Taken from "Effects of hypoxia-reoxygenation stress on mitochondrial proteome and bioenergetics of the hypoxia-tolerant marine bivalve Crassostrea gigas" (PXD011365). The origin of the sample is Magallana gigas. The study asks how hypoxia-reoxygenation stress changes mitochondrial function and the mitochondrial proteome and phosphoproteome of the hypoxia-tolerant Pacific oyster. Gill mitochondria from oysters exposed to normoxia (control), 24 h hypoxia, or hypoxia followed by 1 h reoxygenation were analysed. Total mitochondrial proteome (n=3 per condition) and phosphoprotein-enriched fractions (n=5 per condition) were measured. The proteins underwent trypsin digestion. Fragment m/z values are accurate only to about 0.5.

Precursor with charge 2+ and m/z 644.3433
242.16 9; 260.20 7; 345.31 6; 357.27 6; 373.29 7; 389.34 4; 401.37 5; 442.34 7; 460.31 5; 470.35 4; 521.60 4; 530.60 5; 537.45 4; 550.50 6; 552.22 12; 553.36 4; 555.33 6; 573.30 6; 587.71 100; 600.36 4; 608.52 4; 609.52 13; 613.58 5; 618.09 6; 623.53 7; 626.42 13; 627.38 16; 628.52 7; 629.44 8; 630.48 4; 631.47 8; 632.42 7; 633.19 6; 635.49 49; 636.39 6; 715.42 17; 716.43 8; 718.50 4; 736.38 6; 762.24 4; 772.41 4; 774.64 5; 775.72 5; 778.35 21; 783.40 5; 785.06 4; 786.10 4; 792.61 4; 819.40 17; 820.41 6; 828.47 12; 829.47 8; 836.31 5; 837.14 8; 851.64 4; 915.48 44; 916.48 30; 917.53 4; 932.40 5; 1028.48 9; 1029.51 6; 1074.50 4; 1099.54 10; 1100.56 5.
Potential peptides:
- STAISLYYELK - 99%
Modifications: none
Molecular formula: C60H94N12O19
Monoisotopic mass: 1286.6758 Da
Precursor error: -2.9 ppm
Matched intensity: 41%
Backbone bonds with an ion: 6 of 10
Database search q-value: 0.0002
Source protein: Uncharacterized protein (CGI_10017178, K1QFW9)
Protein positions: 81-91
Taxon: Magallana gigas
Measured neutral mass: 1286.672 Da
Matched peaks:
242.16,b3-H2O or y2-H2O
345.31,a4
373.29,b4
389.34,y3
442.34,b5-H2O
460.31,b5
552.22,y4
553.36,y4 isotope
555.33,b6-H2O
573.30,b6
635.49,parent-H2O++
715.42,y5
716.43,y5 isotope
718.50,b7-H2O
736.38,b7
828.47,y6
915.48,y7
916.48,y7 isotope
1028.48,y8 or b9
1099.54,y9
1100.56,y9 isotope